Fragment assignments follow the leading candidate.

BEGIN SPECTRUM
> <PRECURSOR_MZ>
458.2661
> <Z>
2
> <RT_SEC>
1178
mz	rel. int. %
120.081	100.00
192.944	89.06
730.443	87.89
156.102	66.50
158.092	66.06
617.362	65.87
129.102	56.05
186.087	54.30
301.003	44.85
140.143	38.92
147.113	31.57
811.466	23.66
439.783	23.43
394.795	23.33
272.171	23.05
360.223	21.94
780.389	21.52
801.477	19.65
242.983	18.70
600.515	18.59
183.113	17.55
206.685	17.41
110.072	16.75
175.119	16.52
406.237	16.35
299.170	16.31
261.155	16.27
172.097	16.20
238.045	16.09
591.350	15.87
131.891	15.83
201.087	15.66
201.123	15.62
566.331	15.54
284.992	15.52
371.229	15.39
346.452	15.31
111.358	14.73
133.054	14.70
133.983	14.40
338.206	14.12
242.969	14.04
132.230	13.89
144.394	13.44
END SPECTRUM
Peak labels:
147.11,y1 +K
261.16,y2 +N
360.22,y3 +V
617.36,y5 +GK[Lactyl]
730.44,y6 +L
801.48,y7 +A
186.09,b2 +NA
299.17,b3 +L
129.10,y1-H2O
158.09,a2
371.23,int LGK[Lactyl]
Leading candidate: NALGK[Lactyl]VNK
Estimated confidence: good
Modified residues: lactylation on K5; Calculated monoisotopic mass: 914.5185 Da; Intensity explained: 36%; Backbone bonds with an ion: 6 of 7; Stretches of unproven order: G4-K5

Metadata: The sample under study is from Frankliniella sp. BIOUG14947-G11. Sample conditions: material: whole insect; extract: anti-lactyllysine immunoaffinity enrichment. The digesting enzyme was trypsin. These are HCD spectra acquired on Q Exactive HF.